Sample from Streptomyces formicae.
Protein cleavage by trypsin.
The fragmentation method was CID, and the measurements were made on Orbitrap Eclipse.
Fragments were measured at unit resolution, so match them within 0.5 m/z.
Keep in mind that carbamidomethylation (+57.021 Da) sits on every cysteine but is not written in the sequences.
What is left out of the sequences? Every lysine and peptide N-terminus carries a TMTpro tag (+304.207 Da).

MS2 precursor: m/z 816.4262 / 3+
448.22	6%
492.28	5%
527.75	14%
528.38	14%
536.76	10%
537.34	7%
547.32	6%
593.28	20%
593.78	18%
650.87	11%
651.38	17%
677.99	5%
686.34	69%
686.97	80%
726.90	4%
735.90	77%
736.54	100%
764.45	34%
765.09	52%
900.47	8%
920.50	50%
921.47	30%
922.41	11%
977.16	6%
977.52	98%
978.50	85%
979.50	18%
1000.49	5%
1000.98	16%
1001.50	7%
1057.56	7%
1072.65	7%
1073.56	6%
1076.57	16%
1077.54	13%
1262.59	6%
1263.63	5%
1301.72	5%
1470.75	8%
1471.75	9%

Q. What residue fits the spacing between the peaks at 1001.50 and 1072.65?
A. Taking the difference yields 71.15, in agreement with alanine (A), residue mass 71.04.

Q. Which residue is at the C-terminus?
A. Arginine (R).

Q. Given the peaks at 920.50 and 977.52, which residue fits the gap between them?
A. The residue matching the gap of 57.02 is glycine (G), residue mass 57.02.

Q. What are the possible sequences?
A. LYDGFTALDAVGPFEVLCR
Match probability: 0.99
Not ruled out: none close

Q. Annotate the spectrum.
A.
m/z 977.52: y8
m/z 735.90: b11(2+)
m/z 686.34: b10(2+)
m/z 920.50: y7
m/z 764.45: b12(2+)
m/z 921.47: y7+i
m/z 593.28: b8(2+)
m/z 1000.98: b16(2+)
m/z 1076.57: y9
m/z 1077.54: y9+i
m/z 650.87: b9(2+)
m/z 536.76: b7(2+)
m/z 900.47: b5
m/z 1470.75: b11
m/z 1057.56: b17(2+)
m/z 1072.65: b7
m/z 1001.50: b6
m/z 448.22: y3
m/z 547.32: y4
m/z 1073.56: b7+i
m/z 1262.59: y11
m/z 1263.63: y11+i
m/z 726.90: b11-H2O(2+)

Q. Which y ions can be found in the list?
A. y3, y4, y7, y8, y9 and y11.

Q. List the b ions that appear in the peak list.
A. b5, b6, b7, b8, b9, b10, b11, b12, b16 and b17.

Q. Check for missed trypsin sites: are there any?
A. There are none.

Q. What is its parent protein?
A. ThiJ/PfpI family protein (KY5_0869, A0A291Q318), residues 59 to 77.